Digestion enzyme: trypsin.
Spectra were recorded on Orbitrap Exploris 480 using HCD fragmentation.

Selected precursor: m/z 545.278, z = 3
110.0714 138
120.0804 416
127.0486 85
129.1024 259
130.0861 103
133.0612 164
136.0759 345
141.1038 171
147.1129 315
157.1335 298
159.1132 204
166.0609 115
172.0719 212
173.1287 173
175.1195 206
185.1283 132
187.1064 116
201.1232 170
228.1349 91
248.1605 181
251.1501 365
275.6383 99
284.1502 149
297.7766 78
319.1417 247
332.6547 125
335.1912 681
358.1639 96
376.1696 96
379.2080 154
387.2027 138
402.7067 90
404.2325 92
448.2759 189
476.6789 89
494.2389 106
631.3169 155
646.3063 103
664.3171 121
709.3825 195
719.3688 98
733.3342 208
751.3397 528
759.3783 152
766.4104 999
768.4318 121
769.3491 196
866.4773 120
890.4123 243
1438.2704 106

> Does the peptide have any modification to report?
None.

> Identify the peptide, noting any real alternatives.
  LHQDTSSVGNFISTK (99%)

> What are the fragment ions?
y1 +K: 147.1129
y2 +T: 248.1605
y3 +S: 335.1912
y4 +I: 448.2759
y6 +NF: 709.3825
y7 +G: 766.4104
b2 +LH: 251.1501
b3 +Q: 379.2080
b4 +D: 494.2389
b7 +TSS: 769.3491
y1-H2O: 129.1024
y1-NH3: 130.0861
b6-H2O++: 332.6547
b7-H2O: 751.3397
b7-H2O++: 376.1696
int SV-CO: 159.1132
int GN: 172.0719
int IS-CO: 173.1287
int SV: 187.1064
int IS: 201.1232
int GNF: 319.1417
immonium H: 110.0714
immonium F: 120.0804

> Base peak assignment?
m/z 766.4104 is assigned as y7, that is, the last 7 residues (GNFISTK), charge 1+.

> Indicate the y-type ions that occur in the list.
y1, y2, y3, y4, y6 and y7.

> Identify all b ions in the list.
b2, b3, b4 and b7.